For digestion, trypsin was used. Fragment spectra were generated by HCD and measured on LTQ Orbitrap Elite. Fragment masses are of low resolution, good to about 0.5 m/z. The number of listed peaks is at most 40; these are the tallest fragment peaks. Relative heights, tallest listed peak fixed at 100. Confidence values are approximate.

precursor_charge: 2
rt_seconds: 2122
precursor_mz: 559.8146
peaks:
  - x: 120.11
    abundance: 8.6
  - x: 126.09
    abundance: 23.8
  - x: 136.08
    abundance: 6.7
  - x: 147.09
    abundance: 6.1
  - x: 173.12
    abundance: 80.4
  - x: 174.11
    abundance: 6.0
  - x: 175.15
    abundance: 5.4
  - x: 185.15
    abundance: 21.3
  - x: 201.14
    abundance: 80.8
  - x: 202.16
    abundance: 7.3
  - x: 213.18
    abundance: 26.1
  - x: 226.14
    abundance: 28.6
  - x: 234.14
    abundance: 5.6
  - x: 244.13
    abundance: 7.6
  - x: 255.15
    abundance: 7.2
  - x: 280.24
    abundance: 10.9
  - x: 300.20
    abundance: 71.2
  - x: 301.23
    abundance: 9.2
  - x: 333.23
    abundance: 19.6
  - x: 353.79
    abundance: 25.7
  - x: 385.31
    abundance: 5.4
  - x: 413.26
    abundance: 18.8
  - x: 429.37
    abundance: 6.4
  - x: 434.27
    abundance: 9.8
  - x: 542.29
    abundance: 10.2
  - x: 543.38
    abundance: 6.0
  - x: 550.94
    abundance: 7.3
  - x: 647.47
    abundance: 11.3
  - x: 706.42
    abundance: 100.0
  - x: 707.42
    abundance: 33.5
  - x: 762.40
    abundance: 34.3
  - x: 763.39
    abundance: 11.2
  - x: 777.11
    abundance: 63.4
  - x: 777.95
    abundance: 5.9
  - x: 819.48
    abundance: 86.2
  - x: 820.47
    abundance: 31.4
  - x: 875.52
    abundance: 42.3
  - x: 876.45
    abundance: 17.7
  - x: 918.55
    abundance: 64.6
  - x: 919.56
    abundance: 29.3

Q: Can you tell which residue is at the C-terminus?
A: Arginine (R).

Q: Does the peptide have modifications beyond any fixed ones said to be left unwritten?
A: No, none to report.

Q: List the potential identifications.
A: SIVLFPEGTR
Chance of being right: 0.99

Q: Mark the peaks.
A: 120.11 = F immonium, 173.12 = a2, 175.15 = y1, 201.14 = b2, 280.24 = y5++, 300.20 = b3, 333.23 = y3, 353.79 = y6++, 385.31 = a4, 413.26 = b4, 542.29 = y5-NH3 or b5-H2O, 550.94 = prec-H2O++, 706.42 = y6, 707.42 = y6 M+1, 819.48 = y7, 820.47 = y7 M+1, 918.55 = y8, 919.56 = y8 M+1

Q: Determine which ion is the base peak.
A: The peak at m/z 706.42 belongs to y6, i.e. the last 6 residues (FPEGTR), charge 1+.

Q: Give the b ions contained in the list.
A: b2, b3 and b4.